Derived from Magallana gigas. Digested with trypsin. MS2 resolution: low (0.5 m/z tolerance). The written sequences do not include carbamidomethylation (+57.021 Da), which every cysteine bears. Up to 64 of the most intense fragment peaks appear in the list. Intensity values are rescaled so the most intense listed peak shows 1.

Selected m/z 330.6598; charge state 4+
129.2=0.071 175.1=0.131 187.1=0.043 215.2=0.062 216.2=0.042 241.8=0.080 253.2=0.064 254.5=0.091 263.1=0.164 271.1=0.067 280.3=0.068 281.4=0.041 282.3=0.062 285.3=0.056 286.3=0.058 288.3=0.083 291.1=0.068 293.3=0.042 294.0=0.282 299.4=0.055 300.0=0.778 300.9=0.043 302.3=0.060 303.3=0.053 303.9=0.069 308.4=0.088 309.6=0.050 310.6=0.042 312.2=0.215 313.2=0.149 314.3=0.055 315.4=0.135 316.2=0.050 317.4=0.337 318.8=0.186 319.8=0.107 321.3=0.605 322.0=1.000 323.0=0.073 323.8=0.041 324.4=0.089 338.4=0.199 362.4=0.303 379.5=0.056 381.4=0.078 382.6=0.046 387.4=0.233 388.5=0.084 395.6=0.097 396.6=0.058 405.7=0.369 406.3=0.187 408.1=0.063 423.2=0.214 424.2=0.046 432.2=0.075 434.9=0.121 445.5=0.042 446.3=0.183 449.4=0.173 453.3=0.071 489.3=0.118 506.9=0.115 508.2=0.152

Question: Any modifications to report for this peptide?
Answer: No modifications to list.

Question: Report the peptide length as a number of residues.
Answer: 11 residues long.

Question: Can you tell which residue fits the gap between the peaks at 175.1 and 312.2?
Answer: Spacing 137.1 -> histidine (H), residue mass 137.1.

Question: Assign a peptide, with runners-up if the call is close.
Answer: {"CFDSSSKPVHR": "99%"}

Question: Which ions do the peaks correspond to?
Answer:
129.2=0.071[?] 175.1=0.131[y(1)] 187.1=0.043[?] 215.2=0.062[?] 216.2=0.042[?] 241.8=0.080[?] 253.2=0.064[?] 254.5=0.091[?] 263.1=0.164[?] 271.1=0.067[?] 280.3=0.068[?] 281.4=0.041[?] 282.3=0.062[?] 285.3=0.056[?] 286.3=0.058[?] 288.3=0.083[?] 291.1=0.068[?] 293.3=0.042[?] 294.0=0.282[?] 299.4=0.055[?] 300.0=0.778[y(8)^3] 300.9=0.043[?] 302.3=0.060[?] 303.3=0.053[?] 303.9=0.069[?] 308.4=0.088[?] 309.6=0.050[?] 310.6=0.042[?] 312.2=0.215[y(2)] 313.2=0.149[?] 314.3=0.055[?] 315.4=0.135[?] 316.2=0.050[?] 317.4=0.337[?] 318.8=0.186[y(5)^2] 319.8=0.107[?] 321.3=0.605[?] 322.0=1.000[?] 323.0=0.073[?] 323.8=0.041[?] 324.4=0.089[?] 338.4=0.199[?] 362.4=0.303[y(6)^2] 379.5=0.056[?] 381.4=0.078[?] 382.6=0.046[?] 387.4=0.233[?] 388.5=0.084[?] 395.6=0.097[?] 396.6=0.058[?] 405.7=0.369[y(7)^2] 406.3=0.187[?] 408.1=0.063[?] 423.2=0.214[b(3)] 424.2=0.046[b(3)+i] 432.2=0.075[?] 434.9=0.121[?] 445.5=0.042[?] 446.3=0.183[?] 449.4=0.173[y(8)^2] 453.3=0.071[?] 489.3=0.118[?] 506.9=0.115[y(9)^2] 508.2=0.152[y(4)]

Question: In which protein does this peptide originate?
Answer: Glutamate receptor 1 (A0A8W8J3N2), residues 867 to 877; it is shared, with other genes numbering 5.

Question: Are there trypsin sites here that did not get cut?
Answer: None present.

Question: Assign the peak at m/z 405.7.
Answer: m/z 405.7 is y(7)^2: the last 7 residues (SSKPVHR), charge 2+.

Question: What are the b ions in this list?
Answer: b3.